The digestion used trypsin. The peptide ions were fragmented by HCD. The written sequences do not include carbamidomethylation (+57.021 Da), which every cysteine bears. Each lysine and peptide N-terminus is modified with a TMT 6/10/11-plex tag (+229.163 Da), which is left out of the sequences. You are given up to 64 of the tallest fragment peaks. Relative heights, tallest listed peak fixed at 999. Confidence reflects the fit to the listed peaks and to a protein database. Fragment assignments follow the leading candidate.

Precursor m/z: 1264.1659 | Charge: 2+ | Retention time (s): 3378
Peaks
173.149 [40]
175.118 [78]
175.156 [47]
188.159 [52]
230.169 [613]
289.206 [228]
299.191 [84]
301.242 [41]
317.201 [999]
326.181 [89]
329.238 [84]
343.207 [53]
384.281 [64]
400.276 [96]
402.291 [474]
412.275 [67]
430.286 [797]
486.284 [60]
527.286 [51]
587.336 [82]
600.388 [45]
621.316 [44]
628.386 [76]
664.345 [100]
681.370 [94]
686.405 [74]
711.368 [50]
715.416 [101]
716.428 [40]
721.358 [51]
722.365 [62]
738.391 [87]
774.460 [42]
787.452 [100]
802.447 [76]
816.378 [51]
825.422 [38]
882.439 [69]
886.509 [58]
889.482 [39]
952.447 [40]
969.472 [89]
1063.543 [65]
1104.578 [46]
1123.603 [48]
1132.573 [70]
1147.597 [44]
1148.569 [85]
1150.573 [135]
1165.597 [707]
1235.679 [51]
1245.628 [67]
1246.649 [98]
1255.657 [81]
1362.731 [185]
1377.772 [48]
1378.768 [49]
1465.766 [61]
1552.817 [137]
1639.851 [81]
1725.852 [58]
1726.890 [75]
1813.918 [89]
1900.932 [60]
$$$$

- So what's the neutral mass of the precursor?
  The value is 2526.317 Da, the product of (m/z − 1.00728) and 2.

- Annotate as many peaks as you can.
  175.12,y1 +R
343.21,y3 +PA
527.29,y5 +PS
681.37,y7 +PG
738.39,y8 +G
825.42,y9 +S
882.44,y10 +G
969.47,y11 +S
1165.60,y13 +PV
1725.85,y19
317.20,b1 +S
430.29,b2 +L
628.39,b4 +PT
715.42,b5 +S
802.45,b6 +S
889.48,b7 +S
1063.54,b9 +SS
1150.57,b10 +S
1362.73,b12 +LV
326.18,y3-NH3
664.35,y7-NH3
721.36,y8-NH3
952.45,y11-NH3
1147.60,y13-H2O
1148.57,y13-NH3
1246.65,y14-H2O
412.28,b2-H2O
1132.57,b10-H2O
289.21,a1
402.29,a2
600.39,a4
1255.66,precursor-NH3^2+
230.17,whole tag

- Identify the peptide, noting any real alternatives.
  SLPTSSSSSSLVPVSGSGPGPSPAR
Posterior probability: 99%
Could also be: none close

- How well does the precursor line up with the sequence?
  theoretical_mz=1264.1637; error=+1.7 ppm.

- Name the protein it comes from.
  E1A-binding protein p400 (Ep400, Q8CHI8, Mus musculus), residues 695 to 719.

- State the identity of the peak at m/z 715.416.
  m/z 715.416 is labelled b5, which refers to the first 5 residues (SLPTS), charge 1+.

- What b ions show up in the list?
  b1, b2, b4, b5, b6, b7, b9, b10 and b12.